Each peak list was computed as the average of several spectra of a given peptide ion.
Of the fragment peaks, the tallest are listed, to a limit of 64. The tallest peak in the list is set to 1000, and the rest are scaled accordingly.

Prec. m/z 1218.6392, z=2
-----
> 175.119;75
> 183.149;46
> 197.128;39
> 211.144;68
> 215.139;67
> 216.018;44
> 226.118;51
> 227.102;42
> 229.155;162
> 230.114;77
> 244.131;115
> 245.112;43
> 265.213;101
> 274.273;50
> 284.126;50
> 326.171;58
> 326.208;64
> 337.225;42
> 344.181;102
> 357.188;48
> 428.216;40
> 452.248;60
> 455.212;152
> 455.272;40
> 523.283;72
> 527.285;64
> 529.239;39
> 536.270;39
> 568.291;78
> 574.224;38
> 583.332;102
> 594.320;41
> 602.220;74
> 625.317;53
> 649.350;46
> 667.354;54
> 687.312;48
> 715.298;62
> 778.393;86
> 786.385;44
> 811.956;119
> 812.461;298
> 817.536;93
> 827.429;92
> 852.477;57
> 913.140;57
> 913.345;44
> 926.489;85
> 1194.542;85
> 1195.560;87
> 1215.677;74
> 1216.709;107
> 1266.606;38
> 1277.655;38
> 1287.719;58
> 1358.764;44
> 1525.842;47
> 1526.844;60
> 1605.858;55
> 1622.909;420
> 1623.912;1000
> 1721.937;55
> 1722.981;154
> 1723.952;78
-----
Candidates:
- ADGDGWIVPPAAAPWDFGLIVLR, 0.90
Modified residues: none
Molecular formula: C116H170N28O30
Cleavages seen: 7 of 22
Protein: Uncharacterized serine protease YdgD (ydgD, P76176)
Protein positions: 130-152
Organism: Escherichia coli
Order not fixed by the main ion series: A1-W6, P10-A13, P14-D16, F17-L22
Interpreted peaks: 175.119 y1, 574.224 a6, 602.220 b6, 687.312 a7, 715.298 b7, 811.956 y15++, 817.536 y7, 852.477 y16-H2O++, 1215.677 y10, 1525.842 y14, 1526.844 y14 isotope, 1605.858 y15-NH3, 1622.909 y15, 1721.937 y16

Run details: Sample organism: Escherichia coli. Spectra were acquired by HCD fragmentation.